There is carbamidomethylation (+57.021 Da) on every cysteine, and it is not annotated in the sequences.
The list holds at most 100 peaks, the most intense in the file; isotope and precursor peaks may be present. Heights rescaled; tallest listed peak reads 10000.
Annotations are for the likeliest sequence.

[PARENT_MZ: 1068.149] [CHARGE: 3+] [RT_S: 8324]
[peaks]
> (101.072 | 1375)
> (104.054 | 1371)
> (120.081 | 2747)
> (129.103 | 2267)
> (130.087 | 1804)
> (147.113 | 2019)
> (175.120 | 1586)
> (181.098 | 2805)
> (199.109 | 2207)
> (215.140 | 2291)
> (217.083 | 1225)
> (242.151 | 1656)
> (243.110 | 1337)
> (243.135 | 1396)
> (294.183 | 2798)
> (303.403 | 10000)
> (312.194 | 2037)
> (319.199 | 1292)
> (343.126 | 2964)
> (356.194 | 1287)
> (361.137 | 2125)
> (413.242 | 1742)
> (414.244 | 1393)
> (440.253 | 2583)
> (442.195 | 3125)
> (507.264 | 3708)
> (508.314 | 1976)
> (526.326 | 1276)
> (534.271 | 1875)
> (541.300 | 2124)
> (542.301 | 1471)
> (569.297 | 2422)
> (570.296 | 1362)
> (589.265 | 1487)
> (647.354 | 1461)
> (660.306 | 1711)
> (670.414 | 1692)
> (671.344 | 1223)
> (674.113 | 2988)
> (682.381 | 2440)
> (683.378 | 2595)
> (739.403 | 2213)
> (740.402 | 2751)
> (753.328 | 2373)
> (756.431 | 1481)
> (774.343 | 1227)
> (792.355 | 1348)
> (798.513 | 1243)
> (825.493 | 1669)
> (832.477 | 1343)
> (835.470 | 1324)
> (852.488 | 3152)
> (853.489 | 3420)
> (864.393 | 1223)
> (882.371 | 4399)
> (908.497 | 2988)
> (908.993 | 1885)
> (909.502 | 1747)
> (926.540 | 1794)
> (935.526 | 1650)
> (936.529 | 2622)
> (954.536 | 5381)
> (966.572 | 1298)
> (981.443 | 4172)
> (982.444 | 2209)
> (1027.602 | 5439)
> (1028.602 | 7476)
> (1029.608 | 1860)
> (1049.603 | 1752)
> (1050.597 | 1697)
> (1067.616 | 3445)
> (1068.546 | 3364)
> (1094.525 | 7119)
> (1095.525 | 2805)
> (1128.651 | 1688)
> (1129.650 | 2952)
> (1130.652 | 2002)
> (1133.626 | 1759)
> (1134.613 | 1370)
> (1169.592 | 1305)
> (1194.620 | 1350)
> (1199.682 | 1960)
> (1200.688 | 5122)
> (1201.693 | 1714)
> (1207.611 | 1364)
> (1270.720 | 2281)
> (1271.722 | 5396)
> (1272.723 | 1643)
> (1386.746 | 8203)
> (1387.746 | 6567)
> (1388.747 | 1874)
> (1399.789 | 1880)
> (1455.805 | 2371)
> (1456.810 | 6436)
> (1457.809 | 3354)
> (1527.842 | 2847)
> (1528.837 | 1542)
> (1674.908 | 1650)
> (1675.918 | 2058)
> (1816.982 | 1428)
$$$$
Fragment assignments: 147.113 [y1 +K]; 319.199 [y3 +AT]; 507.264 [y5 +GM]; 753.328 [y7 +MD]; 882.371 [y8 +E]; 981.443 [y9 +V]; 1094.525 [y10 +L]; 1207.611 [y11 +L]; 129.103 [y1-H2O]; 130.087 [y1-NH3]; 101.072 [imm Q]; 104.054 [imm M]; 982.444 [y9 13C]; 1095.525 [y10 13C]
Potential peptides:
- SGTESMGQGSSGESEQTLNQLLVEMDGMATK (good, 90%)
PTMs: none
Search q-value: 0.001
Protein: EG:100G10.7 protein (Spg7, O76867)
Residues: 450-480
Another precursor seems to contribute: SGDTVFAGGAAATPVALLNAMAK/2 at m/z 1067.06, with 361.137 [b4]; 534.271 [y5]; 647.354 [y6]; 792.355 [b9]; 1027.602 [y10]; 1128.651 [y11]; 1199.682 [y12]; 1270.720 [y13]; 1455.805 [y16]

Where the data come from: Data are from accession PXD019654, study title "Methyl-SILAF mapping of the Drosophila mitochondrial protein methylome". Organism(s): Drosophila melanogaster. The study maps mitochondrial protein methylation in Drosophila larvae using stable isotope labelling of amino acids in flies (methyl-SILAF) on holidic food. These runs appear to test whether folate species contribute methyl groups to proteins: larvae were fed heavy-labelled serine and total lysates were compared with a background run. The enzyme used for digestion was trypsin. Fragmentation technique: HCD.